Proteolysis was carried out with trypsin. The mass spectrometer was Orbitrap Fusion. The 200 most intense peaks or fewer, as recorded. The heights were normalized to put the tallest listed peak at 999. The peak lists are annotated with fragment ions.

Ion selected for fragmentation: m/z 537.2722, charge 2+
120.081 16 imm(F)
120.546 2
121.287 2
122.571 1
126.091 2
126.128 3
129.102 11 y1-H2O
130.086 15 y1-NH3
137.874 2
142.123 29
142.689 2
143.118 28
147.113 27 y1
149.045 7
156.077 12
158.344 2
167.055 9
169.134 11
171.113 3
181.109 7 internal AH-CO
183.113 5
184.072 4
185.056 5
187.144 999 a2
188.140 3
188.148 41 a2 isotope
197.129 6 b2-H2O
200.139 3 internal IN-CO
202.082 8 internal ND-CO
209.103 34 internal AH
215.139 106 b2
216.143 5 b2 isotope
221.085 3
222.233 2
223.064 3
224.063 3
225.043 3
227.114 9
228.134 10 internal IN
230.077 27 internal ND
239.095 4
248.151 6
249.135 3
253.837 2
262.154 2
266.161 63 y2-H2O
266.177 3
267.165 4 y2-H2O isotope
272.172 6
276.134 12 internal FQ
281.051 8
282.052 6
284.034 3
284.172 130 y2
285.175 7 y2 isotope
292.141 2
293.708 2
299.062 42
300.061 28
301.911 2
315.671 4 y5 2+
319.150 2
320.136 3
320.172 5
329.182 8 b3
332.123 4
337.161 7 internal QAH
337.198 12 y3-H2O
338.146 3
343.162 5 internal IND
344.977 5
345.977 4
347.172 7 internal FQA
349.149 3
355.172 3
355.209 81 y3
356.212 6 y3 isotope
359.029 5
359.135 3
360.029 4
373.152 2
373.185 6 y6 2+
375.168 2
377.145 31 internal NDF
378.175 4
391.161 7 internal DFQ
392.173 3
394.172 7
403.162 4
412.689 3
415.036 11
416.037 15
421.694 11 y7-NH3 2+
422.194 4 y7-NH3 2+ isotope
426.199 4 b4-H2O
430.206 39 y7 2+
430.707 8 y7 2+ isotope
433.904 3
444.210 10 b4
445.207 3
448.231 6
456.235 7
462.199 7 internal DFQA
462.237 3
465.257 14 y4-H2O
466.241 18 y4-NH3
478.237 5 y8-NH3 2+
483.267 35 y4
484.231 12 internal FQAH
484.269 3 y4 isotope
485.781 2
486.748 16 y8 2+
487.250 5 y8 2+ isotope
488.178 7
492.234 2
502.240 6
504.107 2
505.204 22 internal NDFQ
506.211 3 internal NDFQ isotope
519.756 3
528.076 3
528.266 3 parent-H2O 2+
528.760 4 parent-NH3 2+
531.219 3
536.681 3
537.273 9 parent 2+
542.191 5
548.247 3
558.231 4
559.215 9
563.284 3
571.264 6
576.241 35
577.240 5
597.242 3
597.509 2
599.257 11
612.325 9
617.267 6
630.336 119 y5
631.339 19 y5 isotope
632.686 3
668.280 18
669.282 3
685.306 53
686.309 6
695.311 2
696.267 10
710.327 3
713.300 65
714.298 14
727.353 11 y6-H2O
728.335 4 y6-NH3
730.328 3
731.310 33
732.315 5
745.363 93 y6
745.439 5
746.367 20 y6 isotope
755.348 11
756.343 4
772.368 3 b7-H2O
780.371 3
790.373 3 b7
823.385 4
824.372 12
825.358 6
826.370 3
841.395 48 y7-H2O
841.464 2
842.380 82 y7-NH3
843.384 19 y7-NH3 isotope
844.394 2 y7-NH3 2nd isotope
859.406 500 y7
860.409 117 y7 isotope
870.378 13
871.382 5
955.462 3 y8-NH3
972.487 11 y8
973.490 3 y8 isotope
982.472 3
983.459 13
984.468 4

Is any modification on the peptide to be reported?
Nope.

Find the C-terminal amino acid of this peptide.
The residue is lysine (K).

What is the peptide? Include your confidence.
TINDFQAHK
Conf.: 0.99
Close rivals: nothing close